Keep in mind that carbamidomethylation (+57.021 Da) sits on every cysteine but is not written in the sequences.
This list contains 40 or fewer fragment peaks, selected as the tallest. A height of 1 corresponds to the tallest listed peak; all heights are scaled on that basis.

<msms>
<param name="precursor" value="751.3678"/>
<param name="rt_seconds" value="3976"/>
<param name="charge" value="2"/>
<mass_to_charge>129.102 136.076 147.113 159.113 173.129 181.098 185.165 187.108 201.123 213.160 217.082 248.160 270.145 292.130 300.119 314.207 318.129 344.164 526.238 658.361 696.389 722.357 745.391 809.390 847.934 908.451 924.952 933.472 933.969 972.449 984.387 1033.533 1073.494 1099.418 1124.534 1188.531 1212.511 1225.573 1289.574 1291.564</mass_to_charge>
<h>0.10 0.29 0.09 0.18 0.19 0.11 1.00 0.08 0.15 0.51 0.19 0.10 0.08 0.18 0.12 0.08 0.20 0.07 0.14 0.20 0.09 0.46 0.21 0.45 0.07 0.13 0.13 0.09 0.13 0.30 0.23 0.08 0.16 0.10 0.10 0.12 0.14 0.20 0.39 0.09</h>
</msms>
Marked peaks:
129.102: y1-H2O+
136.076: immonium Y
147.113: y1+
173.129: internal VT-CO
185.165: a2+
201.123: internal VT
213.160: b2+
217.082: internal TD
248.160: y2+
300.119: internal TDT-H2O
314.207: b3+
318.129: internal TDT
526.238: y4+
658.361: y6-CH4SO+
722.357: y6+
745.391: y7-CH4SO+
809.390: y7+
908.451: y8-CH4SO+
972.449: y8+
1073.494: y9+
1124.534: y10-CH4SO+
1188.531: y10+
1225.573: y11-CH4SO+
1289.574: y11+
Candidate: LVTDTYSPVMM[+15.9949]TK (tentative, 60%) or LVTDTYSPVM[+15.9949]MTK (tentative, 40%)
Same sequence; the site is what is uncertain.
Species: Homo sapiens
Precursor neutral mass: 1500.721 Da

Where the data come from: The sample under study is from Homo sapiens. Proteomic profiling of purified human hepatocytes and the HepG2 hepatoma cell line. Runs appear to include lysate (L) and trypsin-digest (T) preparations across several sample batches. Recorded for this sample: method: Q Exactive, LC-MS/MS. Proteolysis: trypsin. Method used for fragmentation: HCD.